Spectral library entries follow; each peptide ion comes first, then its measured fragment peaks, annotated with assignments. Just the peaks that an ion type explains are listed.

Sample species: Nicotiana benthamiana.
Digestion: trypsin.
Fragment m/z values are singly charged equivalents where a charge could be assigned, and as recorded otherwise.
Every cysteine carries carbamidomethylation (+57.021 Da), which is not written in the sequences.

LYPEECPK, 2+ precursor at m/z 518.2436
129.102 58 y1-H2O
130.086 24 y1-NH3
136.076 218 immonium Y
147.113 74 y1
199.107 22 internal-PE-CO
227.102 25 internal-PE
244.165 29 y2
249.159 237 a2
277.154 45 b2
356.145 11 internal-PEE
404.193 22 y3
516.176 61 internal-PEEC
533.238 63 y4
662.279 91 y5
741.322 17 y6-H2O
759.333 999 y6
Probability correct: 99%